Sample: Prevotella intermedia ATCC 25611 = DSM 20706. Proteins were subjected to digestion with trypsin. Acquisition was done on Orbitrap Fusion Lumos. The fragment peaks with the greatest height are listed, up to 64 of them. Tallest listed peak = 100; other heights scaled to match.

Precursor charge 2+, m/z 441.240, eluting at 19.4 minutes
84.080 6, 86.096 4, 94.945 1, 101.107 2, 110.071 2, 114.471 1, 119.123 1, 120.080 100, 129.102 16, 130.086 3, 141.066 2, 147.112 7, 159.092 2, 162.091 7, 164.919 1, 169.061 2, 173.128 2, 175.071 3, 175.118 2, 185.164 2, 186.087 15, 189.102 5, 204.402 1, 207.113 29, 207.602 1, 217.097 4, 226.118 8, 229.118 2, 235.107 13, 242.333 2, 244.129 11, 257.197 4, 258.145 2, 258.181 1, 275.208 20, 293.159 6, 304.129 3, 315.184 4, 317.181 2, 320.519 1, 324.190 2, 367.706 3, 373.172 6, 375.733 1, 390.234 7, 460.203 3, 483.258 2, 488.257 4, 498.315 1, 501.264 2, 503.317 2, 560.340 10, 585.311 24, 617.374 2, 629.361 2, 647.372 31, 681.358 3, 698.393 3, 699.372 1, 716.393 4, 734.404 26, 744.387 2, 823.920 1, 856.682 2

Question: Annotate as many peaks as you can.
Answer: {"imm(K-NH3)": 84.080, "imm(L/I)": 86.096, "imm(K)": 101.107, "imm(F)": 120.080, "y1-H2O": 129.102, "y1-NH3": 130.086, "y1": 147.112, "internal SS": 175.071, "a2": 207.113, "b2-H2O": 217.097, "internal ID": 229.118, "b2": 235.107, "internal DK": 244.129, "y2-H2O": 257.197, "internal SGI": 258.145, "y2-NH3": 258.181, "y2": 275.208, "b3-H2O": 304.129, "y6-H2O^2": 315.184, "y6^2": 324.190, "y7^2": 367.706, "internal SGID": 373.172, "y3": 390.234, "y4": 503.317, "y5": 560.340, "y6-H2O": 629.361, "y6": 647.372, "y7-H2O": 716.393, "y7": 734.404}

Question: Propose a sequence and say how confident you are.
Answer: FSSGIDKK 99%

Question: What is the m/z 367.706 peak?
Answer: m/z 367.706 is due to y7^2, that is, the last 7 residues (SSGIDKK), charge 2+.

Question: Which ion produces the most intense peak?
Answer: The peak at m/z 120.080 belongs to imm(F), i.e. the immonium ion of phenylalanine.